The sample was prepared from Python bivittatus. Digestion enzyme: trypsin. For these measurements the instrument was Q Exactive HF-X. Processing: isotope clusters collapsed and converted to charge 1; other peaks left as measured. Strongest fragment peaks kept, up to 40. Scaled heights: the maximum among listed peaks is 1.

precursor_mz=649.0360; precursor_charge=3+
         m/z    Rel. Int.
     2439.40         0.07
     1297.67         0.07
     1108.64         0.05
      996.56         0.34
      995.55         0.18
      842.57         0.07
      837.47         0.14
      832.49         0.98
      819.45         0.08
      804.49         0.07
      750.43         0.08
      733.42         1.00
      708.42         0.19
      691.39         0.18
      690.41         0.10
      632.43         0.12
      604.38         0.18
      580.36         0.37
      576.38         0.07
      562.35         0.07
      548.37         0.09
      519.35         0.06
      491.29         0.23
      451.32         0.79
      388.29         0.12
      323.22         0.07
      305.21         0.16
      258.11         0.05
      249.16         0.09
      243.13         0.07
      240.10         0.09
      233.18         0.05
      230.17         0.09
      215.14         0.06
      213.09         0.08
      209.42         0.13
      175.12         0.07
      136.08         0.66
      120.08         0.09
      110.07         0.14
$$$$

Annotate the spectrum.
451.32 is y1 | 580.36 is y2 | 708.42 is y3 | 837.47 is y4 | 491.29 is b1 | 604.38 is b2 | 733.42 is b3 | 832.49 is b4 | 995.55 is b5 | 1108.64 is b6 | 562.35 is y2-H2O | 690.41 is y3-H2O | 691.39 is y3-NH3 | 819.45 is y4-H2O | 576.38 is a2 | 804.49 is a4 | 215.14 is IE-CO internal | 240.10 is EQ-H2O internal | 243.13 is IE internal | 258.11 is EQ internal | 136.08 is imm. Y | 305.21 is cleaved tag

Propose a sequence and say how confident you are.
(tmtpro)-WIEVYLEQEK(tmtpro) (0.99)